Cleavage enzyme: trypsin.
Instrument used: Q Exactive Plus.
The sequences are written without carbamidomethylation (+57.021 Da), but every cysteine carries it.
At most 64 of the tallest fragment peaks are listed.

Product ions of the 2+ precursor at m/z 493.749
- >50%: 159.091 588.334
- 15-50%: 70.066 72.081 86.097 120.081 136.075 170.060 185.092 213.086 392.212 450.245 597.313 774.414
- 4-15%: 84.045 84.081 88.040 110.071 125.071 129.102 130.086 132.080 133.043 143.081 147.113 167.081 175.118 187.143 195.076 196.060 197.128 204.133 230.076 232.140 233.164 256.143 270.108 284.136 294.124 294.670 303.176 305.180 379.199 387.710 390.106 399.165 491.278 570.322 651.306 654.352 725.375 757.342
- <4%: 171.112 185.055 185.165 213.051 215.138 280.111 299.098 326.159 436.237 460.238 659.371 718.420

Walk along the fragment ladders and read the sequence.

Taking the precursor at m/z 493.749 with its charge of 2+, we get a neutral mass of 985.483 Da.

Reading from the C-terminal end, the y series starts at water plus a proton (19.018):
y1 147.113: +128.095 = K
y2 204.133: +57.020 = G
y3 305.180: +101.047 = T
y4 392.212: +87.032 = S
y5 491.278: +99.066 = V
y6 588.334: +97.056 = P
y7 774.414: +186.080 = W
End of the y ladder to MH+: 212.08 = tentatively D + P, order unknown

b ladder from the N-terminus, baseline proton = 1.007:
b2 213.086: +212.079 = tentatively D + P, order unknown
b3 399.165: +186.079 = W

Putting the steps together: <212.079>WPVSTGK. This is not a full sequence.

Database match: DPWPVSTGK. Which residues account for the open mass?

DP accounts for the 212.079 gap (calc. 212.080).
Calculated mass 985.487 Da; observed 985.483 Da.

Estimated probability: 0.99
Matched peaks:
588.334,y6
159.091,imm. W
213.086,b2
185.092,a2
70.066,imm. P
392.212,y4
774.414,y7
72.081,imm. V
399.165,b3
129.102,y1-H2O
379.199,y7-NH3++
88.040,a1
84.081,imm. K-NH3
147.113,y1
305.180,y3
491.278,y5
204.133,y2
570.322,y6-H2O
130.086,y1-NH3
197.128,internal-PV
387.710,y7++
195.076,b2-H2O
294.670,y6++
436.237,y8++